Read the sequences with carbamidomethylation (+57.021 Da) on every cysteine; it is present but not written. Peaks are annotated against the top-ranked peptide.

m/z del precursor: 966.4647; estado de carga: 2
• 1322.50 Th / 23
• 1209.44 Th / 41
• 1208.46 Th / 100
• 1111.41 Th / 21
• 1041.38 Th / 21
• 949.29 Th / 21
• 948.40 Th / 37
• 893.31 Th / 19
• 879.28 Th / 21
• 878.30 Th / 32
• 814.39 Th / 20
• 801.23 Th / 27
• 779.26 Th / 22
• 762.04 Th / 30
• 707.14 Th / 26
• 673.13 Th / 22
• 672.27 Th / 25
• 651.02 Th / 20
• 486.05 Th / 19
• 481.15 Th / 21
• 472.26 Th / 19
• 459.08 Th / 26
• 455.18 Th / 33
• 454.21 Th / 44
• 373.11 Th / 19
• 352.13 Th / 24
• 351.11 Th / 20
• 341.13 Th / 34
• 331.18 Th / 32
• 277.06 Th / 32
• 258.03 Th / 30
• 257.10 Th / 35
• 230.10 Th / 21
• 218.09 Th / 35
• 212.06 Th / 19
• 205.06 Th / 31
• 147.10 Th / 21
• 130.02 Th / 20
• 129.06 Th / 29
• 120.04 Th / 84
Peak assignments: 147.10 y1 +K, 218.09 y2 +A, 331.18 y3 +I, 672.27 y6 +NQV, 801.23 y7 +E, 948.40 y8 +F, 1111.41 y9 +Y, 1208.46 y10 +P, 1322.50 y11 +N, 205.06 b2 +FG, 352.13 b3 +F, 481.15 b4 +E, 129.06 y1-H2O, 707.14 b6-NH3, 949.29 y8+i, 1209.44 y10+i
Candidate sequences:
#1 FGFEENPYFENQVIAK, 0.99
Chemical formula: C91H126N20O27
Error: +2.4 ppm
Intensity explained: 44%
From protein: Protein SET (A0A913XME7)
Observed mass: 1930.915 Da

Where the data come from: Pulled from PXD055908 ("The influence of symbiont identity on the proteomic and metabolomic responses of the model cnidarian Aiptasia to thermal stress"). The sample originates from Exaiptasia diaphana. Sample conditions: material: host tissue fraction (symbionts removed). The protease used was trypsin. Peptides were fragmented with HCD and the spectra were recorded on Orbitrap Fusion Lumos. Low-resolution MS/MS; allow 0.5 m/z on fragment masses.